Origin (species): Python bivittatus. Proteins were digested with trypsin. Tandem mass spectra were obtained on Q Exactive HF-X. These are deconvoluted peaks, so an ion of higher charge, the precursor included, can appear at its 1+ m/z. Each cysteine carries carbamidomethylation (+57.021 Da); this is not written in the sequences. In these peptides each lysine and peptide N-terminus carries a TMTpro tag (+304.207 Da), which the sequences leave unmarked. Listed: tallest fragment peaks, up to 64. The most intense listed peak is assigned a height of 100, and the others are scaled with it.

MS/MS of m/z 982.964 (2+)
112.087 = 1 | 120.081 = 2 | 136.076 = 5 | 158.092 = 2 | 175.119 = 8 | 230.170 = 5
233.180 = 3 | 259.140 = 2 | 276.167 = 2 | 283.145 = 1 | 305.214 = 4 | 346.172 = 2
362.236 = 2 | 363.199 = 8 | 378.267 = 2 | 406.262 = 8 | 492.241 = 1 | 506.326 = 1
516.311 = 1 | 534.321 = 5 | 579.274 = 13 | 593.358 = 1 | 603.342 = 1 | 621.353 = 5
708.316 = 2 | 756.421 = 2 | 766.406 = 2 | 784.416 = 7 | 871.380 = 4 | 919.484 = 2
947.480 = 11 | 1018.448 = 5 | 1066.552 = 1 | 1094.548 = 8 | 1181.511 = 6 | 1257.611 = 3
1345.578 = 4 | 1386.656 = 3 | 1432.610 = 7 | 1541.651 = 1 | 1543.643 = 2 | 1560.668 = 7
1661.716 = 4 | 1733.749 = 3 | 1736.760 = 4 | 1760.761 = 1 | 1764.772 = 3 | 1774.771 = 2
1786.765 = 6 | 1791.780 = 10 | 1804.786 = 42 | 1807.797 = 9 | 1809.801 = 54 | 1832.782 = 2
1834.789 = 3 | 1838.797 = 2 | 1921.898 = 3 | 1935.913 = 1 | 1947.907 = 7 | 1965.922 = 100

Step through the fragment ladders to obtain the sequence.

The precursor at m/z 982.964 with charge 2+ has a neutral mass of 1963.913 Da.

y series, read from the C-terminus, beginning at water plus a proton (19.018):
y1 175.119: +156.101 = R
y2 276.167: +101.048 = T
y3 363.199: +87.032 = S
y4 492.241: +129.042 = E
y5 579.274: +87.033 = S
y6 708.316: +129.042 = E
y7 871.380: +163.064 = Y
y8 1018.448: +147.068 = F
y9 1181.511: +163.063 = Y
Remaining mass between the last y ion and MH+: 783.41 = a gap of unknown composition

The b series goes from the N-terminus, and its starting value is a proton (1.007):
b1 406.262: +405.255 = T with the terminal +304.21
b2 534.321: +128.059 = Q
b3 621.353: +87.032 = S
b4 784.416: +163.063 = Y
b5 947.480: +163.064 = Y
b6 1094.548: +147.068 = F
b7 1257.611: +163.063 = Y
b8 1386.656: +129.045 = E

Match: TQSYYFYESESTR, calculated mass 1963.912 Da.

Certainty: confident
Fragment ions: imm(R-NH3) = 112.087, imm(F) = 120.081, imm(Y) = 136.076, y1-NH3 = 158.092, y1 = 175.119, y2-NH3 = 259.140, y2 = 276.167, whole tag = 305.214, y3-NH3 = 346.172, y3 = 363.199, a1 = 378.267, b1 = 406.262, y4 = 492.241, a2 = 506.326, b2-H2O = 516.311, b2 = 534.321, y5 = 579.274, a3 = 593.358, b3-H2O = 603.342, b3 = 621.353, y6 = 708.316, a4 = 756.421, b4-H2O = 766.406, b4 = 784.416, y7 = 871.380, a5 = 919.484, b5 = 947.480, y8 = 1018.448, a6 = 1066.552, b6 = 1094.548, y9 = 1181.511, b7 = 1257.611, b8 = 1386.656, y12-H2O = 1541.651